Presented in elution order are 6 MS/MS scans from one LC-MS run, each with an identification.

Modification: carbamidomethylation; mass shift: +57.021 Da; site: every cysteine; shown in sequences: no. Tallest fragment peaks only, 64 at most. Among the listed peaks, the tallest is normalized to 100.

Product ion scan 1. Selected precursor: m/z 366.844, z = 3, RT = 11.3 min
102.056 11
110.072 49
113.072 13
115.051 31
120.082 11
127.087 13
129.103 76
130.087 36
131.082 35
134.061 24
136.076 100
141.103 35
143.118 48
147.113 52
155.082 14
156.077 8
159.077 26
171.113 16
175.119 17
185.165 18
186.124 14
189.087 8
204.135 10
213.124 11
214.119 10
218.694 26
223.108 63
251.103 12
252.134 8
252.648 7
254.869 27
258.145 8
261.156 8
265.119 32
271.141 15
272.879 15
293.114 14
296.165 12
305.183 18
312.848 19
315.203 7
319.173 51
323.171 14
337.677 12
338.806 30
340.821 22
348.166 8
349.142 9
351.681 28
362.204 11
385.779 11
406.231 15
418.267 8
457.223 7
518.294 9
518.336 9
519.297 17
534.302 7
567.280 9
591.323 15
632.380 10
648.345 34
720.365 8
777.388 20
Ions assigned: 175.119 y1, 319.173 y3, 648.345 y5, 777.388 y6, 159.077 b2, 131.082 a2, 102.056 imm E, 136.076 imm Y
Possible identities: {"ASYESK(gg)GSR": "98%"}

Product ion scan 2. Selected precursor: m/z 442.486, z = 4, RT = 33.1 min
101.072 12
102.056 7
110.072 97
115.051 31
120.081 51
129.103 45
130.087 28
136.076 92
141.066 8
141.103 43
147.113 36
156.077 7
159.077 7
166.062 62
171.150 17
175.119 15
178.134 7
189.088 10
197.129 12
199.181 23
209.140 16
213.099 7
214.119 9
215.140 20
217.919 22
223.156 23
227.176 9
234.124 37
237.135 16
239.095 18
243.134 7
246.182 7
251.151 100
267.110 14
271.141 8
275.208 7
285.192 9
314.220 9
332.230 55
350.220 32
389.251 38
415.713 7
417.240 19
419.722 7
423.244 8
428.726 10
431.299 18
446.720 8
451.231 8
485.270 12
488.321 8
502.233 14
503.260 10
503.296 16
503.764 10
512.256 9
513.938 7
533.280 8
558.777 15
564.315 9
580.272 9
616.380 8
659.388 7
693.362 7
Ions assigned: 147.113 y1, 389.251 y2, 488.321 y3, 251.151 b2, 350.220 b3, 564.315 b5, 693.362 b6, 415.713 b7++, 558.777 b10++, 129.103 y1-H2O, 130.087 y1-NH3, 223.156 a2, 451.231 internal HVVD, 101.072 imm Q, 102.056 imm E, 110.072 imm H, 136.076 imm Y
Possible identities: {"IHVVDEHTGQYVK(gg)K": "99%"}

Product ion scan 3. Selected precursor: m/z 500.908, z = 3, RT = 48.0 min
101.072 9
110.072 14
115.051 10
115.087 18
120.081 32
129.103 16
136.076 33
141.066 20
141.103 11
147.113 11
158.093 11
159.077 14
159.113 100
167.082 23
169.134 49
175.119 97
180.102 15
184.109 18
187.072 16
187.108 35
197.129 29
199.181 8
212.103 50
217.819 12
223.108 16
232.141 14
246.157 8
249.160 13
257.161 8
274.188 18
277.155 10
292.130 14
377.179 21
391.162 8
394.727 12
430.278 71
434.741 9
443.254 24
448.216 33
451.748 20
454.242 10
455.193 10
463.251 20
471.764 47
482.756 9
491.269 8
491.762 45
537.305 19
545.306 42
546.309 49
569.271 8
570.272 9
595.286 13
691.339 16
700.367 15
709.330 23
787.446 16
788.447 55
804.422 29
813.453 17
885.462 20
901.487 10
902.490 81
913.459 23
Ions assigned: 175.119 y1, 377.179 y3, 448.216 y4, 595.286 y5, 709.330 y6, 187.072 b2, 158.093 y1-NH3, 159.077 a2, 120.081 imm F, 136.076 imm Y
Possible identities: {"ADSYLK(gg)NFASDR": "99%"}

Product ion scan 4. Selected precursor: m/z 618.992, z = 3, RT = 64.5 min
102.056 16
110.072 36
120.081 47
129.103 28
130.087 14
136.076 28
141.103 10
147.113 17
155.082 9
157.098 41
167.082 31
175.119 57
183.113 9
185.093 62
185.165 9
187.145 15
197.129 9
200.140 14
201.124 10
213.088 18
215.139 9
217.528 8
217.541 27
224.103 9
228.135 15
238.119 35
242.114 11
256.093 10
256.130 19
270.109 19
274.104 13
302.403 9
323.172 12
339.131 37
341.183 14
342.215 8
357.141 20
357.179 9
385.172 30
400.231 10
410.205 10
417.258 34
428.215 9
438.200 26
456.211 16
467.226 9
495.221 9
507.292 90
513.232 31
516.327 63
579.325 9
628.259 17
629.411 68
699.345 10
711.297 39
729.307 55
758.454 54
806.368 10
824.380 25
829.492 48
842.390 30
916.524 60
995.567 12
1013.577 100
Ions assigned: 175.119 y1, 417.258 y2, 516.327 y3, 629.411 y4, 758.454 y5, 829.492 y6, 916.524 y7, 1013.577 y8, 507.292 y8++, 213.088 b2, 270.109 b3, 357.141 b4, 456.211 b5, 513.232 b6, 628.259 b7, 729.307 b8, 842.390 b9, 400.231 y2-NH3, 995.567 y8-H2O, 339.131 b4-H2O, 438.200 b5-H2O, 495.221 b6-H2O, 711.297 b8-H2O, 824.380 b9-H2O, 185.093 a2, 242.114 a3, 428.215 a5, 129.103 internal VG-CO, 155.082 internal PG, 157.098 internal VG, 187.145 internal TI-CO, 197.129 internal TI-H2O, 215.139 internal TI, 238.119 internal PSA-H2O, 256.093 internal GDT-H2O, 256.130 internal PSA, 274.104 internal GDT, 341.183 internal PGSV, 342.215 internal VK(gg), 385.172 internal PSAE, 102.056 imm E
Possible identities: {"DPGSVGDTIPSAELVK(gg)R": "98%"}

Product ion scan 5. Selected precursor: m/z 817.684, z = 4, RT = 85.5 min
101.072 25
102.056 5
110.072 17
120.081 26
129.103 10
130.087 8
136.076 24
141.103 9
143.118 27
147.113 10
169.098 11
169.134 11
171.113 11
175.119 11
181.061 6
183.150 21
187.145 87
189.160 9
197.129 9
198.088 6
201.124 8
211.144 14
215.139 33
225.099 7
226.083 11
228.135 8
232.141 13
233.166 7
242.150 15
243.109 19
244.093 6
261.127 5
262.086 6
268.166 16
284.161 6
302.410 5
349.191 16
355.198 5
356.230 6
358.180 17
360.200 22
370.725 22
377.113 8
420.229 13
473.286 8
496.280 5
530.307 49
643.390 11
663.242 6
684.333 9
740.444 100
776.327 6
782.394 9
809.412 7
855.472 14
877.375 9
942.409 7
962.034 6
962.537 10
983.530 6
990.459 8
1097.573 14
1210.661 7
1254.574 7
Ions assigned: 175.119 y1, 232.141 y2, 360.200 y3, 473.286 y4, 530.307 y5, 643.390 y6, 740.444 y7, 370.725 y7++, 855.472 y8, 983.530 y9, 1097.573 y10, 1210.661 y11, 962.034 y16++, 215.139 b2, 877.375 b8, 990.459 b9, 197.129 b2-H2O, 284.161 b3-H2O, 355.198 b4-H2O, 187.145 a2, 143.118 internal LG-CO, 171.113 internal LG, 183.150 internal PL-CO, 201.124 internal IS, 211.144 internal PL, 228.135 internal IN, 242.150 internal LQ, 243.109 internal QN, 244.093 internal QD, 261.127 internal LM(ox), 262.086 internal NM(ox), 268.166 internal PLG, 356.230 internal IK(gg), 358.180 internal PLM(ox), 377.113 internal NM(ox)D, 101.072 imm Q, 962.537 y16++ M+1
Possible identities: {"TISAQNM(ox)DILQNPLM(ox)IK(gg)INQDPLGIQGR": "90%"}

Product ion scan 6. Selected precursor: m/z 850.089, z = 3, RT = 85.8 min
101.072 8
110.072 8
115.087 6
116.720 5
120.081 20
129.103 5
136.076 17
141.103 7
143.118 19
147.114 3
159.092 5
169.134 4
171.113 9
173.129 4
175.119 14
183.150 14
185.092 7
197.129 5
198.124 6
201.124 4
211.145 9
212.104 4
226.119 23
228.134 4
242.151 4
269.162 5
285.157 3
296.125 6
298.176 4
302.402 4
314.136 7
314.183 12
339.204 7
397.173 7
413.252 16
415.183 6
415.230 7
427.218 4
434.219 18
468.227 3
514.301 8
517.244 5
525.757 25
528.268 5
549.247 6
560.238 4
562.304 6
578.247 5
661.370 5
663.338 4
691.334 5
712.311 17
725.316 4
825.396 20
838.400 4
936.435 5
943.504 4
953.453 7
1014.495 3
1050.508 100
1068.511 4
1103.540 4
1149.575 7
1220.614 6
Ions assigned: 175.119 y1, 434.219 y3, 549.247 y4, 712.311 y5, 825.396 y6, 953.453 y7, 1050.508 y8, 525.757 y8++, 1149.575 y9, 1220.614 y10, 211.145 b2, 298.176 b3, 427.218 b4, 528.268 b5, 691.334 b6, 838.400 b7, 936.435 y7-NH3, 468.227 y7-H2O++, 517.244 y8-NH3++, 1068.511 b9-H2O, 183.150 a2, 663.338 a6, 143.118 internal AV-CO, 169.134 internal VP-CO, 171.113 internal AV, 185.092 internal PS, 197.129 internal VP, 198.124 internal PQ-CO, 226.119 internal PQ, 242.151 internal QL, 296.125 internal PSE-H2O, 314.136 internal PSE, 314.183 internal K(gg)A, 339.204 internal PQL, 413.252 internal K(gg)AV, 415.183 internal PSET, 415.230 internal TK(gg)A, 514.301 internal TK(gg)AV, 578.247 internal PSETY, 725.316 internal PSETYF, 101.072 imm Q, 120.081 imm F, 136.076 imm Y
Possible identities: {"LPSETYFFTK(gg)AVPQLYDCVR": "99%"}

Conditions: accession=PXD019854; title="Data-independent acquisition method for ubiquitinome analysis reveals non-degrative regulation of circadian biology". The biological material was derived from Homo sapiens. Lysis in SDC buffer, reduction/alkylation, trypsin/LysC digestion; basic reversed-phase fractionation into 96 fractions concatenated into pools; K-ε-GG antibody diGly enrichment; nanoLC (50 cm C18) on Q Exactive HF-X, DDA Top12 HCD for library. Conditions of this sample: strain: U2OS; material: cells; treatment: MG132 (proteasome inhibitor); dose: 10 µM; time: 4 h; medium: DMEM with 10% fetal bovine serum; extract: diGly (K-ε-GG) antibody enrichment; fraction: pool P1. Proteins were proteolysed with trypsin. These are HCD spectra.